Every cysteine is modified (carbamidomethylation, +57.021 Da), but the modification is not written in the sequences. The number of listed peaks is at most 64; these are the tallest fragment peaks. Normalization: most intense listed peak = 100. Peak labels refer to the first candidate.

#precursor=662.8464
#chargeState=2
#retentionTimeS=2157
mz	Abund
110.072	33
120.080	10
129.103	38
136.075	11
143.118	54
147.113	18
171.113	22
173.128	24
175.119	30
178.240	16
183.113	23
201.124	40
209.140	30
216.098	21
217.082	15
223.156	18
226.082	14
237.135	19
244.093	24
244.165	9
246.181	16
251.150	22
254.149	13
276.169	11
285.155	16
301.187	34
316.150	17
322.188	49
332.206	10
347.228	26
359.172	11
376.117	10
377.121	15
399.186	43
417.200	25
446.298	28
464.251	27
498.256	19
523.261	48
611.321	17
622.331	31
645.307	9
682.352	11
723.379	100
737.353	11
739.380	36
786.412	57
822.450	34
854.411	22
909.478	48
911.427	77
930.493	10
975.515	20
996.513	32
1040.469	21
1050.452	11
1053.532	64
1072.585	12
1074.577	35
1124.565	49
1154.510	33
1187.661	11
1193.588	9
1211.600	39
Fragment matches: 136.08 = immonium Y | 173.13 = a2 | 175.12 = y1 | 183.11 = b2-H2O | 201.12 = b2 | 216.10 = SAG internal | 244.17 = a3 | 254.15 = b3-H2O | 523.26 = y5 | 622.33 = y6 | 723.38 = y7 | 822.45 = y8 | 909.48 = y9 | 996.51 = y10 | 1053.53 = y11 | 1124.57 = y12 | 1193.59 = y13-H2O | 1211.60 = y13
Candidate peptides: {"ISAGSSVTVGGYAR": 0.99}
Formula: C56H93N17O20; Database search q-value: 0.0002; Observed mass: 1323.678 Da; Order not shown by the fragments: G10-A13

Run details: The sample under study is from Moorella thermoacetica ATCC 39073. Sample details: strain: ATCC 39073. The enzyme used for digestion was trypsin. The instrument in this experiment was Orbitrap Fusion Lumos; ions were fragmented by HCD.